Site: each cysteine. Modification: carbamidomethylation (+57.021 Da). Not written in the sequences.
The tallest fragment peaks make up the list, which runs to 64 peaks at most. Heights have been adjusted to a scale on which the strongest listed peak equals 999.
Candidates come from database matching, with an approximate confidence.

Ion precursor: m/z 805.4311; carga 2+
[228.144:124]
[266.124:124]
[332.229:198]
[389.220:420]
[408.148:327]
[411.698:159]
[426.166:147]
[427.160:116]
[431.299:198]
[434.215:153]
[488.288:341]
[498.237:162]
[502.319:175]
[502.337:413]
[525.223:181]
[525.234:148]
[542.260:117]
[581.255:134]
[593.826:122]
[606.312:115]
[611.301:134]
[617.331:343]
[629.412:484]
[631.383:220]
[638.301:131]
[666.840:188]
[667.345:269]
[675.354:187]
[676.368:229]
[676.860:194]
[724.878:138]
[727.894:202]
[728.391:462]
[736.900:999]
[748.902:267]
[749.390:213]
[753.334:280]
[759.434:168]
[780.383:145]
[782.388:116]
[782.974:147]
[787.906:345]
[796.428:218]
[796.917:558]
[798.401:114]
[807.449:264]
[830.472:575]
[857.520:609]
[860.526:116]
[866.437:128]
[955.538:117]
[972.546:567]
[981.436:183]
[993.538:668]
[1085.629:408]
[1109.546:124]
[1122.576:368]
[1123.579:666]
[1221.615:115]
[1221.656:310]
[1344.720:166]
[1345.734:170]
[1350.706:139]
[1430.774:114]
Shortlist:
1. HQCVLDLN(+0.98)KNVLR: near certain
Cleavages seen: 7 of 12; Measured neutral mass: 1608.848 Da; Stretches of unproven order: C3-V4, L7-N8, N10-R13
Annotated peaks:
[228.144:124] = none
[266.124:124] = b(2)
[332.229:198] = none
[389.220:420] = none
[408.148:327] = b(3)-H2O
[411.698:159] = none
[426.166:147] = none
[427.160:116] = none
[431.299:198] = none
[434.215:153] = none
[488.288:341] = none
[498.237:162] = none
[502.319:175] = none
[502.337:413] = none
[525.223:181] = b(4)
[525.234:148] = none
[542.260:117] = none
[581.255:134] = none
[593.826:122] = none
[606.312:115] = none
[611.301:134] = none
[617.331:343] = none
[629.412:484] = y(5)
[631.383:220] = none
[638.301:131] = b(5)
[666.840:188] = none
[667.345:269] = none
[675.354:187] = none
[676.368:229] = none
[676.860:194] = none
[724.878:138] = none
[727.894:202] = y(12)-H2O 2+
[728.391:462] = y(12)-NH3 2+
[736.900:999] = y(12) 2+
[748.902:267] = none
[749.390:213] = none
[753.334:280] = b(6)
[759.434:168] = none
[780.383:145] = none
[782.388:116] = none
[782.974:147] = none
[787.906:345] = none
[796.428:218] = precursor-H2O 2+
[796.917:558] = precursor-NH3 2+
[798.401:114] = none
[807.449:264] = none
[830.472:575] = none
[857.520:609] = y(7)
[860.526:116] = none
[866.437:128] = none
[955.538:117] = y(8)-NH3
[972.546:567] = y(8)
[981.436:183] = b(8)
[993.538:668] = none
[1085.629:408] = y(9)
[1109.546:124] = b(9)
[1122.576:368] = none
[1123.579:666] = none
[1221.615:115] = none
[1221.656:310] = none
[1344.720:166] = y(11)
[1345.734:170] = y(11) isotope
[1350.706:139] = none
[1430.774:114] = none

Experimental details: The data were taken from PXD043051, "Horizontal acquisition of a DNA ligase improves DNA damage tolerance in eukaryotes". The sample originates from Adineta vaga. Sample details: material: whole animal soluble protein extract. Digestion enzyme: trypsin. Mass spectrometer: timsTOF Pro.